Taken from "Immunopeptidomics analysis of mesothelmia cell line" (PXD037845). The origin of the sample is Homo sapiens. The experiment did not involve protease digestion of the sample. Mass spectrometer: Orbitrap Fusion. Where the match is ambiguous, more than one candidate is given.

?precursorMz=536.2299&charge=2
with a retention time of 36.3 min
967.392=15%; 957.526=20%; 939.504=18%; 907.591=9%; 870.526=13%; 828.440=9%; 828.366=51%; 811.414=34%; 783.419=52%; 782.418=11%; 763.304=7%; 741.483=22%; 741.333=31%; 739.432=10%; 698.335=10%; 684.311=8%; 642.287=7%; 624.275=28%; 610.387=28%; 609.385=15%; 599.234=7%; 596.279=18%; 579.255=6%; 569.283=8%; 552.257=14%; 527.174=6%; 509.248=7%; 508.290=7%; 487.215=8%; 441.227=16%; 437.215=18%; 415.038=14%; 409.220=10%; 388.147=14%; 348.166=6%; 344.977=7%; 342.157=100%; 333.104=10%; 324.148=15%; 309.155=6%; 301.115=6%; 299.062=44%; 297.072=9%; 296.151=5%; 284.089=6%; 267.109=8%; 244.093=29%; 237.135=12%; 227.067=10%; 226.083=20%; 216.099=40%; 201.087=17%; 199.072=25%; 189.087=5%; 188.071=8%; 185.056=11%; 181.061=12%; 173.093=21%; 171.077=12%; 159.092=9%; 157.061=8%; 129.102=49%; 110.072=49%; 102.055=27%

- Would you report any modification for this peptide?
  No, nothing to report.

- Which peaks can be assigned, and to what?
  {"y2": 342.157, "y3": 441.227, "y4": 569.283, "y5": 684.311, "y6": 741.333, "y7": 828.366, "b2": 244.093, "b4": 388.147, "y2-H2O": 324.148, "y4-NH3": 552.257, "b2-H2O": 226.083, "b2-NH3": 227.067, "a2": 216.099, "internal-GDQ": 301.115, "E immonium": 102.055, "H immonium": 110.072, "W immonium": 159.092}

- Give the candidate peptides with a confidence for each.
  NESGDQVHW
ID confidence: 99%

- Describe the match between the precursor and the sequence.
  That is an error of +3.3 ppm, since the calculated m/z is 536.2281.